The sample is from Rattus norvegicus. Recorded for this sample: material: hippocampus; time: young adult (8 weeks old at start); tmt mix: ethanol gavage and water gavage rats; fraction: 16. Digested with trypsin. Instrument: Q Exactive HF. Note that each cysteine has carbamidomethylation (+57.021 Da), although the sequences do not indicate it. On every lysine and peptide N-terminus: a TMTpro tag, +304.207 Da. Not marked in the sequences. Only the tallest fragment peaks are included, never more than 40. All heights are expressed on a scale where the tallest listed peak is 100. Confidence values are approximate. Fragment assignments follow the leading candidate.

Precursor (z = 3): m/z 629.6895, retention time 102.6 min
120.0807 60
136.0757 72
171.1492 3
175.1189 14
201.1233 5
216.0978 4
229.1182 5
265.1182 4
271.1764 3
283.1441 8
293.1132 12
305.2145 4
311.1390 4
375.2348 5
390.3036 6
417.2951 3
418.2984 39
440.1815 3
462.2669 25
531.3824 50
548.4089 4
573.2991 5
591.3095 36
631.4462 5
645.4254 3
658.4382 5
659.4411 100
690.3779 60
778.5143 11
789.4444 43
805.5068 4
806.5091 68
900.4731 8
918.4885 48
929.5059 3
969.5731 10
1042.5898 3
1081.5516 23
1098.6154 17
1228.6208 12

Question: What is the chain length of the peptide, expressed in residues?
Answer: The peptide is 13 residues long.

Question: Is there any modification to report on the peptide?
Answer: No reportable modification.

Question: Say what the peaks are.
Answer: 120.0807: imm F, 136.0757: imm Y, 175.1189: y_1, 201.1233: internal SL, 229.1182: internal EV, 265.1182: internal YE-CO, 271.1764: y_2-NH3, 283.1441: internal FY-CO, 293.1132: internal YE, 305.2145: whole tag, 311.1390: internal FY, 375.2348: y_3, 390.3036: a_1, 418.2984: b_1, 440.1815: internal FYE, 462.2669: y_4, 531.3824: b_2, 573.2991: y_5-H2O, 591.3095: y_5, 631.4462: a_3, 659.4411: b_3, 690.3779: y_6, 778.5143: a_4, 789.4444: y_7, 806.5091: b_4, 900.4731: y_8-H2O, 918.4885: y_8, 969.5731: b_5, 1081.5516: y_9, 1098.6154: b_6, 1228.6208: y_10

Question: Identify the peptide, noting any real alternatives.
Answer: LIQFYEVVESSLR
Probability: 0.99

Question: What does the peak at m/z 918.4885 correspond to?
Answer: Ion: y_8. m/z: 918.4885. Corresponds to the last 8 residues (EVVESSLR), charge 1+.

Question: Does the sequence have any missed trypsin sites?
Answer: It has none.